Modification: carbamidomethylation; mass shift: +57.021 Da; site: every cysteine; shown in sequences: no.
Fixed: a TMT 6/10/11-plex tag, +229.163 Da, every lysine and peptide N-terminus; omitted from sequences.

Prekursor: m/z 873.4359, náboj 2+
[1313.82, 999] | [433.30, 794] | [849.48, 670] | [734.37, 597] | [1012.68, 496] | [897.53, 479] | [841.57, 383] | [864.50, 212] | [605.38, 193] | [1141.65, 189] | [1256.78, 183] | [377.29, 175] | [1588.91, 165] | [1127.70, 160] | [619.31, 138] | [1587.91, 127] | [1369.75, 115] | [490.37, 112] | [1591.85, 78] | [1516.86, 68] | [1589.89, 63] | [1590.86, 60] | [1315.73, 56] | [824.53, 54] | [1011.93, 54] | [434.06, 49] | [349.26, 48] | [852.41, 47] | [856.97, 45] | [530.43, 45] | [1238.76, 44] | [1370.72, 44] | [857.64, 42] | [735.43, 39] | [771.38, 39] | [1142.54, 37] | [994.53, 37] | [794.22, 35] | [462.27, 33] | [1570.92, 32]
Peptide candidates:
1. FIEDDYEGDGK (confident, 99%)
Modifications: only the fixed ones
Molecular formula: C72[13C]8H118N14[15N]2O27
Mass error: +0.6 ppm
Bonds covered: 7 of 10
Protein: Uncharacterized protein (PAPYR_91, A0ABQ8UUU1)
Observed mass: 1744.857 Da
Labelled peaks: 349.26 is a1, 377.29 is b1, 433.30 is y2, 462.27 is a2, 490.37 is b2, 530.43 is y3-H2O, 605.38 is y4, 619.31 is b3, 734.37 is y5 or b4, 849.48 is b5, 864.50 is p-H2O^2+, 897.53 is y6, 1012.68 is y7, 1127.70 is y8, 1141.65 is b7, 1142.54 is b7 13C, 1238.76 is y9-H2O, 1256.78 is y9, 1313.82 is b9, 1369.75 is y10

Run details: Species: Paratrimastix pyriformis. Sample details: material: cells; tmt channels: differential centrifugation subcellular fractions (LOPIT). The proteins underwent trypsin digestion. These are CID spectra acquired on Orbitrap Fusion. Fragment m/z values are accurate only to about 0.5.